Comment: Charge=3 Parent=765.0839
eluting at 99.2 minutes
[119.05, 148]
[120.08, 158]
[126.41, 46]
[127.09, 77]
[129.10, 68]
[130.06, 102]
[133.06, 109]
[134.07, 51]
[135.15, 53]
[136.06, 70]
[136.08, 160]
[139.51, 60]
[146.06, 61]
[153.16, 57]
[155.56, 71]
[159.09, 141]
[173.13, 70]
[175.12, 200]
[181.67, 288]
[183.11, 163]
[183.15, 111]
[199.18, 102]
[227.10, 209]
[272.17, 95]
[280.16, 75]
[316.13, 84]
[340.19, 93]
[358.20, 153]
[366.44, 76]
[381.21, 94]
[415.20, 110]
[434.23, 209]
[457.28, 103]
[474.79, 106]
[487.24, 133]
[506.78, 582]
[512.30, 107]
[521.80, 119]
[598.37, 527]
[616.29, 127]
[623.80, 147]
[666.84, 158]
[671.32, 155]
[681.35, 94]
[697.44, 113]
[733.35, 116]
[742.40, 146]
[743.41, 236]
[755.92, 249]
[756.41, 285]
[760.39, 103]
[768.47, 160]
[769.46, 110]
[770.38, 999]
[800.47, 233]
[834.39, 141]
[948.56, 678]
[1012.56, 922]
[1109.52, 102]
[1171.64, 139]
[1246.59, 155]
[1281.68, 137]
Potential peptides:
- YHEALGVPISTLPM[+15.9949]AVPVNLR	0.90
Elemental formula: C104H169N27O29S
Intensity explained: 47%
Bonds covered: 8 of 20
Source protein: Putative diacyglycerol O-acyltransferase Rv2484c (Rv2484c, P9WKB3)
Location: 293-313
Species: Mycobacterium tuberculosis
Order not shown by the fragments: Y1-G6, I9-L12, P13-M14, P17-L20
Assigned peaks: y1 = 175.12, y5 = 598.37, y6 = 697.44, y7 = 768.47, y9 = 1012.56, y9^2 = 506.78, b6 = 671.32, b7 = 770.38, b8^2 = 434.23, b12 = 1281.68, y9-CH4SO = 948.56, y9-CH4SO^2 = 474.79, internal PM[+15.9949]A = 316.13, internal PM[+15.9949]AV = 415.20, immonium Y = 136.08

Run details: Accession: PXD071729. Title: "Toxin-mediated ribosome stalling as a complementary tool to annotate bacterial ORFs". Derived from Mycobacterium tuberculosis H37Rv. Protein cleavage by trypsin. Note that the instrument was Orbitrap Eclipse.